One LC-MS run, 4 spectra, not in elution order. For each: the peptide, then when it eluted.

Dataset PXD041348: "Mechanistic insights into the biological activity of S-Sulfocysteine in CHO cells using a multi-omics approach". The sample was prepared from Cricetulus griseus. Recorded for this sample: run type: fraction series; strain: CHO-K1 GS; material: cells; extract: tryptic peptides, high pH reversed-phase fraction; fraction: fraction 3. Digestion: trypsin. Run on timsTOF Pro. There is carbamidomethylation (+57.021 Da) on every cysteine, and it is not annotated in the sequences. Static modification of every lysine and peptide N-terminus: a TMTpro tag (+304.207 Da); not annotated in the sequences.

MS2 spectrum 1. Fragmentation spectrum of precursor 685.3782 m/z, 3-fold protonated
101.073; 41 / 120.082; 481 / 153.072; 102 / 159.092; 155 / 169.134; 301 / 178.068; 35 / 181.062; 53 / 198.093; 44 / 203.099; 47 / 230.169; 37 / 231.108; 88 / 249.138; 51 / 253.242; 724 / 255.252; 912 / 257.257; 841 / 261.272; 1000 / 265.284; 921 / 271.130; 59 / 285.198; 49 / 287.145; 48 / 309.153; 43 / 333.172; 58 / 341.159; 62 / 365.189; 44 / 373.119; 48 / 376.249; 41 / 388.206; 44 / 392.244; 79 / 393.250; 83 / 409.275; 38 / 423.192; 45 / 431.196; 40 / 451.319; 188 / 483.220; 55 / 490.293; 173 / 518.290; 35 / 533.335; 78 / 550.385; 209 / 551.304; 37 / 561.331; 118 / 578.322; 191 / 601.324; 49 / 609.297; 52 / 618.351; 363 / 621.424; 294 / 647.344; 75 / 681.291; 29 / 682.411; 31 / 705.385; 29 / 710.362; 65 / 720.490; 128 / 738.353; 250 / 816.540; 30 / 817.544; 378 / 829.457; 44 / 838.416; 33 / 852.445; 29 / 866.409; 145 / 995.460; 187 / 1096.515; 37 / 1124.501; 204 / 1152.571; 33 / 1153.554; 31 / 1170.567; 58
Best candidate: SWCQEELPVAVK
Posterior probability: 0.99
Peak labels:
101.073; 41 <?> / 120.082; 481 <?> / 153.072; 102 <?> / 159.092; 155 <W immonium> / 169.134; 301 <?> / 178.068; 35 <?> / 181.062; 53 <?> / 198.093; 44 <?> / 203.099; 47 <?> / 230.169; 37 <?> / 231.108; 88 <?> / 249.138; 51 <?> / 253.242; 724 <?> / 255.252; 912 <?> / 257.257; 841 <?> / 261.272; 1000 <?> / 265.284; 921 <?> / 271.130; 59 <?> / 285.198; 49 <?> / 287.145; 48 <?> / 309.153; 43 <?> / 333.172; 58 <?> / 341.159; 62 <?> / 365.189; 44 <?> / 373.119; 48 <?> / 376.249; 41 <?> / 388.206; 44 <?> / 392.244; 79 <b1> / 393.250; 83 <?> / 409.275; 38 <y5^2> / 423.192; 45 <?> / 431.196; 40 <?> / 451.319; 188 <y1> / 483.220; 55 <?> / 490.293; 173 <?> / 518.290; 35 <?> / 533.335; 78 <?> / 550.385; 209 <y2> / 551.304; 37 <?> / 561.331; 118 <?> / 578.322; 191 <b2> / 601.324; 49 <?> / 609.297; 52 <?> / 618.351; 363 <?> / 621.424; 294 <y3> / 647.344; 75 <?> / 681.291; 29 <?> / 682.411; 31 <?> / 705.385; 29 <?> / 710.362; 65 <a3> / 720.490; 128 <y4> / 738.353; 250 <b3> / 816.540; 30 <?> / 817.544; 378 <y5> / 829.457; 44 <?> / 838.416; 33 <a4> / 852.445; 29 <?> / 866.409; 145 <b4> / 995.460; 187 <b5> / 1096.515; 37 <?> / 1124.501; 204 <b6> / 1152.571; 33 <?> / 1153.554; 31 <?> / 1170.567; 58 <?>
Recorded at 119.3 min

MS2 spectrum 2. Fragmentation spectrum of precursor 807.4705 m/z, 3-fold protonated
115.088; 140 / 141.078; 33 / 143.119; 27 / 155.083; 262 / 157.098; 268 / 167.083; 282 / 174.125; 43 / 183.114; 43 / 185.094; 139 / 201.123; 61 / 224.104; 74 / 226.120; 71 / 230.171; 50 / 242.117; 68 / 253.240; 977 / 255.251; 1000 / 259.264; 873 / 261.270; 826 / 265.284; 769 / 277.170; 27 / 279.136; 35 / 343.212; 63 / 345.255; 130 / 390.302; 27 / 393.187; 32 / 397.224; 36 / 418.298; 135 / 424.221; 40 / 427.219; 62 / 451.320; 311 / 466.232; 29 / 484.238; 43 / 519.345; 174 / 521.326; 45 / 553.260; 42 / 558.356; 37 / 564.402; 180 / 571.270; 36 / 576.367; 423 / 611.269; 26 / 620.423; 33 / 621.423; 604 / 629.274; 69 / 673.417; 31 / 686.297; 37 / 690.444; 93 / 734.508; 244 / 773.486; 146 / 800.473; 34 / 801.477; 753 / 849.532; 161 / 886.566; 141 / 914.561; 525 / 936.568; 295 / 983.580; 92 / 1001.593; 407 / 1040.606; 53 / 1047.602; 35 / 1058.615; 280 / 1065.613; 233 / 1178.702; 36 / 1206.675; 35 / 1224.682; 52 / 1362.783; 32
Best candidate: LTGPQISGPSLESDLGLK
Posterior probability: 0.99
Peak labels:
115.088; 140 <?> / 141.078; 33 <?> / 143.119; 27 <?> / 155.083; 262 <internal GP> / 157.098; 268 <?> / 167.083; 282 <?> / 174.125; 43 <?> / 183.114; 43 <internal IS-H2O> / 185.094; 139 <?> / 201.123; 61 <internal IS> / 224.104; 74 <?> / 226.120; 71 <internal PQ> / 230.171; 50 <?> / 242.117; 68 <?> / 253.240; 977 <?> / 255.251; 1000 <?> / 259.264; 873 <?> / 261.270; 826 <?> / 265.284; 769 <?> / 277.170; 27 <?> / 279.136; 35 <?> / 343.212; 63 <?> / 345.255; 130 <?> / 390.302; 27 <a1> / 393.187; 32 <?> / 397.224; 36 <?> / 418.298; 135 <b1> / 424.221; 40 <?> / 427.219; 62 <internal PSLE> / 451.320; 311 <y1> / 466.232; 29 <?> / 484.238; 43 <?> / 519.345; 174 <b2> / 521.326; 45 <?> / 553.260; 42 <?> / 558.356; 37 <b3-H2O> / 564.402; 180 <y2> / 571.270; 36 <?> / 576.367; 423 <b3> / 611.269; 26 <?> / 620.423; 33 <?> / 621.423; 604 <y3> / 629.274; 69 <internal PSLESD> / 673.417; 31 <b4> / 686.297; 37 <?> / 690.444; 93 <?> / 734.508; 244 <y4> / 773.486; 146 <a5> / 800.473; 34 <?> / 801.477; 753 <b5> / 849.532; 161 <y5> / 886.566; 141 <a6> / 914.561; 525 <b6> / 936.568; 295 <y6> / 983.580; 92 <b7-H2O> / 1001.593; 407 <b7> / 1040.606; 53 <b8-H2O> / 1047.602; 35 <y7-H2O> / 1058.615; 280 <b8> / 1065.613; 233 <y7> / 1178.702; 36 <y8> / 1206.675; 35 <?> / 1224.682; 52 <b10-H2O> / 1362.783; 32 <y10>
Recorded at 144.1 min

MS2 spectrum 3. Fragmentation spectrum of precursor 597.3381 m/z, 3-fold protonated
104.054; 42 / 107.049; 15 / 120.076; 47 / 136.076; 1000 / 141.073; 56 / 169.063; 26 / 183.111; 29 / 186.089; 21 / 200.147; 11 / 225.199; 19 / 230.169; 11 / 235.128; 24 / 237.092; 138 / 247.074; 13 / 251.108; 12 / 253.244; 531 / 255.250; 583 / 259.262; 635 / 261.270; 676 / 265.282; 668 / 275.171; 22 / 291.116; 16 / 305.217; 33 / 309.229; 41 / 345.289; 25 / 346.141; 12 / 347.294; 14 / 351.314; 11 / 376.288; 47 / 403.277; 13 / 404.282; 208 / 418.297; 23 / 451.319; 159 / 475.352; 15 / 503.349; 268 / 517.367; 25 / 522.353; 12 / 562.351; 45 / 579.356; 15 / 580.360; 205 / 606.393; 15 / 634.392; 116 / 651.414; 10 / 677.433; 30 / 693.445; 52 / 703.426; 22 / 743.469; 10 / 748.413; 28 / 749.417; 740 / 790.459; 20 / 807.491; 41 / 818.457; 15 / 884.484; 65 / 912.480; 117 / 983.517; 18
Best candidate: VVMDYANLEK
Posterior probability: 0.99
Peak labels:
104.054; 42 <M immonium> / 107.049; 15 <?> / 120.076; 47 <?> / 136.076; 1000 <Y immonium> / 141.073; 56 <?> / 169.063; 26 <?> / 183.111; 29 <?> / 186.089; 21 <internal AN> / 200.147; 11 <?> / 225.199; 19 <?> / 230.169; 11 <?> / 235.128; 24 <?> / 237.092; 138 <?> / 247.074; 13 <internal MD> / 251.108; 12 <?> / 253.244; 531 <?> / 255.250; 583 <?> / 259.262; 635 <?> / 261.270; 676 <?> / 265.282; 668 <?> / 275.171; 22 <?> / 291.116; 16 <?> / 305.217; 33 <?> / 309.229; 41 <?> / 345.289; 25 <?> / 346.141; 12 <internal VMD> / 347.294; 14 <?> / 351.314; 11 <?> / 376.288; 47 <a1> / 403.277; 13 <?> / 404.282; 208 <b1> / 418.297; 23 <?> / 451.319; 159 <y1> / 475.352; 15 <a2> / 503.349; 268 <b2> / 517.367; 25 <?> / 522.353; 12 <?> / 562.351; 45 <y2-H2O> / 579.356; 15 <?> / 580.360; 205 <y2> / 606.393; 15 <a3> / 634.392; 116 <b3> / 651.414; 10 <?> / 677.433; 30 <?> / 693.445; 52 <y3> / 703.426; 22 <?> / 743.469; 10 <?> / 748.413; 28 <?> / 749.417; 740 <b4> / 790.459; 20 <y4-NH3> / 807.491; 41 <y4> / 818.457; 15 <?> / 884.484; 65 <a5> / 912.480; 117 <b5> / 983.517; 18 <b6>
Recorded at 116.7 min

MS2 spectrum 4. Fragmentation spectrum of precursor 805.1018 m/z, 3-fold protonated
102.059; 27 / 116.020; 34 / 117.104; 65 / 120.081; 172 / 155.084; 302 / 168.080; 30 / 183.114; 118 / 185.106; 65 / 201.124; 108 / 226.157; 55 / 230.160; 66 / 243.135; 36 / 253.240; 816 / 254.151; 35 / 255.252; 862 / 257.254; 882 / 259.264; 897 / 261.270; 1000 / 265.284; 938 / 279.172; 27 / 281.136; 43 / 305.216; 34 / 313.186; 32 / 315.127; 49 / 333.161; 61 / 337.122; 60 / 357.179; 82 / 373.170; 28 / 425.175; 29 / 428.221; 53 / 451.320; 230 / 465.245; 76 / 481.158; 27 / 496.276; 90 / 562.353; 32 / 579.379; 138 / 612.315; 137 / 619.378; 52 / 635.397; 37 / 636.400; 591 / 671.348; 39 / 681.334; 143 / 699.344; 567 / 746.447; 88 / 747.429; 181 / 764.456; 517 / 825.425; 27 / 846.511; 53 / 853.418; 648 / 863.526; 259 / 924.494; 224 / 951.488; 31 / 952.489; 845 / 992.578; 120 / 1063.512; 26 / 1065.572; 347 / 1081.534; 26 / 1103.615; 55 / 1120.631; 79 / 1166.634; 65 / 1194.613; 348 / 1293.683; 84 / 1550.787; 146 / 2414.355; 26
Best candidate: CFSPGVIEVQEVQGQK
Posterior probability: 0.99
Peak labels:
102.059; 27 <?> / 116.020; 34 <?> / 117.104; 65 <?> / 120.081; 172 <F immonium> / 155.084; 302 <?> / 168.080; 30 <?> / 183.114; 118 <?> / 185.106; 65 <?> / 201.124; 108 <?> / 226.157; 55 <?> / 230.160; 66 <?> / 243.135; 36 <internal IE> / 253.240; 816 <?> / 254.151; 35 <internal PGV> / 255.252; 862 <?> / 257.254; 882 <?> / 259.264; 897 <?> / 261.270; 1000 <?> / 265.284; 938 <?> / 279.172; 27 <?> / 281.136; 43 <?> / 305.216; 34 <cleaved tag> / 313.186; 32 <?> / 315.127; 49 <?> / 333.161; 61 <?> / 337.122; 60 <?> / 357.179; 82 <internal EVQ> / 373.170; 28 <?> / 425.175; 29 <?> / 428.221; 53 <?> / 451.320; 230 <y1> / 465.245; 76 <b1> / 481.158; 27 <?> / 496.276; 90 <internal PGVIE> / 562.353; 32 <y2-NH3> / 579.379; 138 <y2> / 612.315; 137 <b2> / 619.378; 52 <y3-NH3> / 635.397; 37 <?> / 636.400; 591 <y3> / 671.348; 39 <a3> / 681.334; 143 <b3-H2O> / 699.344; 567 <b3> / 746.447; 88 <y4-H2O> / 747.429; 181 <y4-NH3> / 764.456; 517 <y4> / 825.425; 27 <a5> / 846.511; 53 <?> / 853.418; 648 <b5> / 863.526; 259 <y5> / 924.494; 224 <a6> / 951.488; 31 <?> / 952.489; 845 <b6> / 992.578; 120 <y6> / 1063.512; 26 <?> / 1065.572; 347 <b7> / 1081.534; 26 <?> / 1103.615; 55 <?> / 1120.631; 79 <y7> / 1166.634; 65 <?> / 1194.613; 348 <b8> / 1293.683; 84 <b9> / 1550.787; 146 <b11> / 2414.355; 26 <?>
Recorded at 116.3 min